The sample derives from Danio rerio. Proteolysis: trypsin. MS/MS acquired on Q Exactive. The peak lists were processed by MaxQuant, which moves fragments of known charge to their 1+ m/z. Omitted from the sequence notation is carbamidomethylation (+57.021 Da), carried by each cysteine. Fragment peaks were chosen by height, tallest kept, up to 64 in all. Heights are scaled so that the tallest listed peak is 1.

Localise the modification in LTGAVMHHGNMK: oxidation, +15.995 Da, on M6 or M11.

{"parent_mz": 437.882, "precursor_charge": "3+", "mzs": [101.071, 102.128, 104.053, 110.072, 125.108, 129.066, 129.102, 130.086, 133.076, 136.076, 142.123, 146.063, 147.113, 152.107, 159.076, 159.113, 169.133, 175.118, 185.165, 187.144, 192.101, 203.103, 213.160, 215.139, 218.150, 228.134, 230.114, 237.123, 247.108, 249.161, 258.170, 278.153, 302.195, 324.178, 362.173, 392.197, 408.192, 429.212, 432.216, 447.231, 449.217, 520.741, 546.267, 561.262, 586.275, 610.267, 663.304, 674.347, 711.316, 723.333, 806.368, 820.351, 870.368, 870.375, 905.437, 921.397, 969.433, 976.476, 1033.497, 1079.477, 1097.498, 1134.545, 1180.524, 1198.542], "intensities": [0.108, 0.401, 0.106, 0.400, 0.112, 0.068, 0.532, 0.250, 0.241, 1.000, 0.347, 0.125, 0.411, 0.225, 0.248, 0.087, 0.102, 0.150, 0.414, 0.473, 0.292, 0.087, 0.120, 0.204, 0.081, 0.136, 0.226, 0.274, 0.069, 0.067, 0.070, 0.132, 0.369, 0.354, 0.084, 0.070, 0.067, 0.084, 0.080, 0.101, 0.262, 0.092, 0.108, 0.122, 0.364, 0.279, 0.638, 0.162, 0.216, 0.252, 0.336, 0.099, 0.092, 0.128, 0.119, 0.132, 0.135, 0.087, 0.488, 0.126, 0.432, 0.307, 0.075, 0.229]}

Site = M6; peptide = LTGAVM(ox)HHGNMK. The site that agrees with y4 at 449.217, y5 at 586.275 and y6 at 723.333 is M6 and not M11.

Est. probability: 99%
Matched peaks: 104.053 is Imm-M, 110.072 is Imm-H, 129.102 is y1-H2O, 130.086 is y1-NH3, 147.113 is y1, 187.144 is a2, 215.139 is b2, 228.134 is int GAV, 230.114 is int TGA, 278.153 is y2, 362.173 is y6 2+, 392.197 is y3, 432.216 is b8 2+, 449.217 is y4, 520.741 is y9 2+, 586.275 is y5, 723.333 is y6, 806.368 is y7-CH4SO, 870.368 is y7, 905.437 is y8-CH4SO, 969.433 is y8, 976.476 is y9-CH4SO, 1033.497 is y10-CH4SO, 1097.498 is y10, 1134.545 is y11-CH4SO, 1180.524 is y11-H2O, 1198.542 is y11